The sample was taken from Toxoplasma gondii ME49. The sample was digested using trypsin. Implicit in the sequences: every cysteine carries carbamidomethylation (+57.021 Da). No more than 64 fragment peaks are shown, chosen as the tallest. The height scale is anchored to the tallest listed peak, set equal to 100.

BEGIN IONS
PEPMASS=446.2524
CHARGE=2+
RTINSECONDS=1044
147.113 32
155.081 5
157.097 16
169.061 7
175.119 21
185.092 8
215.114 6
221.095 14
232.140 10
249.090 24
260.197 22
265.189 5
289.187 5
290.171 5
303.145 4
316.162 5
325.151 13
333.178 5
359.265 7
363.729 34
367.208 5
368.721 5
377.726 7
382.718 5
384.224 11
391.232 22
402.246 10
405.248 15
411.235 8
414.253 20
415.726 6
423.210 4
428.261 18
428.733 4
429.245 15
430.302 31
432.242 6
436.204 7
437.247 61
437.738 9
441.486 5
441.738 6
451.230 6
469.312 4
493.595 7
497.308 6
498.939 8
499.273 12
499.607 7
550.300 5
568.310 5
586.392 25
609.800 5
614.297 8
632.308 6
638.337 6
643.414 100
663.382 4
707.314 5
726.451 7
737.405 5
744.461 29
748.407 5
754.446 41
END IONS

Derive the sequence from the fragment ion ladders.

The neutral mass is 890.490 Da for the 2+ precursor at m/z 446.2524.

y series, read from the C-terminus, beginning at water plus a proton (19.018):
y1 147.113: +128.095 = K
y2 260.197: +113.084 = L/I
y3 359.265: +99.068 = V
y4 430.302: +71.037 = A
y? 586.392: +156.090 = a gap that could be R, or G + V
y? 643.414: +57.022 = G
y? 744.461: +101.047 = T
From: last y ion; to: whole peptide (MH+); difference: 147.04 = M(+15.99)

The b series is read from the N-terminus and starts from a proton (1.007):
b2 249.090: +248.083 = a gap that could be M(+15.99) + T
b? 632.308: +383.218 = a gap, left open
The last b ion falls 241.18 short of MH+ minus water, which corresponds to a gap that could be K + L/I

The steps fix M[+15.9949]TG[156.090]AVLK, where a mass stands for residues that they leave open. Each L may be isoleucine.

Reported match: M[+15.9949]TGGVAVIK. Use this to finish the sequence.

GV accounts for the 156.090 gap (calc. 156.090).
The peptide's calculated mass is 890.490 Da.

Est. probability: 99%
Peaks accounted for: y7 (643.414); precursor-H2O(2+) (437.247); y8-H2O(2+) (363.729); y1 (147.113); y4 (430.302); y8 (744.461); y6 (586.392); b2 (249.090); y2 (260.197); precursor-CH4SO(2+) (414.253); int(GV) (157.097); a2 (221.095); precursor-NH3(2+) (437.738); b7-H2O (614.297); b2-CH4SO (185.092); y3 (359.265); y8-H2O (726.451); b7 (632.308); b7-CH4SO (568.310); y5(2+) (265.189)